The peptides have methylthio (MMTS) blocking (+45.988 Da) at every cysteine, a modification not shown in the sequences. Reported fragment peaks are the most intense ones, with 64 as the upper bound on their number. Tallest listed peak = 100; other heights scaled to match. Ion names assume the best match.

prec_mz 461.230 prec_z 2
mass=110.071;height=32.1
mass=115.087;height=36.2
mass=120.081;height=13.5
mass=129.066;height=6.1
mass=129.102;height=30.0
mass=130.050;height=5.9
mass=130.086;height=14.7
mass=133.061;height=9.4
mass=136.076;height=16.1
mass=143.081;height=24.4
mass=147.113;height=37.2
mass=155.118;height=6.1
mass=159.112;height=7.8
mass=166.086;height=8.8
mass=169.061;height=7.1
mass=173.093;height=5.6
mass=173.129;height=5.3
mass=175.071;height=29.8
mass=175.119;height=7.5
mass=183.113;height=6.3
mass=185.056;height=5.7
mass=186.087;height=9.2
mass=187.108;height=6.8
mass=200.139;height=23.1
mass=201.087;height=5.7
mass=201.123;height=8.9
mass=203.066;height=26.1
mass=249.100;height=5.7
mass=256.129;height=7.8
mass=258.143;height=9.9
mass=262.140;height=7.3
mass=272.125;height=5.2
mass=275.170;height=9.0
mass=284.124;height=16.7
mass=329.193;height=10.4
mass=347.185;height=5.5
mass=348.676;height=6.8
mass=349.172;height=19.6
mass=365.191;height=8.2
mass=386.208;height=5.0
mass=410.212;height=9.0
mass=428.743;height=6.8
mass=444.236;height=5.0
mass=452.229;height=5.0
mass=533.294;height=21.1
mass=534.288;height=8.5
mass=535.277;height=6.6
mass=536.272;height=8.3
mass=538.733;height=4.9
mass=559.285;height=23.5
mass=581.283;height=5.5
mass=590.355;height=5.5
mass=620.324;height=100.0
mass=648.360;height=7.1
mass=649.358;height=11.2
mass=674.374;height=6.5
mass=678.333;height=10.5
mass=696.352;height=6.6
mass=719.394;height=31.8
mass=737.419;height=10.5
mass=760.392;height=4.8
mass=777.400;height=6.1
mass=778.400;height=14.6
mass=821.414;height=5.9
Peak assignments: y1-18 = 129.102 | y1-17 = 130.086 | y1 = 147.113 | a2 = 175.071 | b2-18 = 185.056 | b2 = 203.066 | y5-18^2+ = 258.143 | y2 = 262.140 | b3-18 = 284.124 | y3 = 349.172 | parent-18^2+ = 452.229 | y5 = 533.294 | y6 = 620.324 | y7 = 719.394
Suggested sequence: DSVSALSDK 0.99
Monoisotopic mass: 920.4451 Da | Bond coverage: 6 of 8

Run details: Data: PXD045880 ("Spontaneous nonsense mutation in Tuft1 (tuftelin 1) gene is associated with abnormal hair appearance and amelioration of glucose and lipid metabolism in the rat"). Species: Rattus norvegicus. Sample conditions: strain: BXH6 recombinant inbred; material: liver; genotype: Tuft1 nonsense mutant. The protein sample was treated with trypsin for digestion. The mass spectrometer used was Orbitrap Exploris 480, with HCD as the fragmentation method.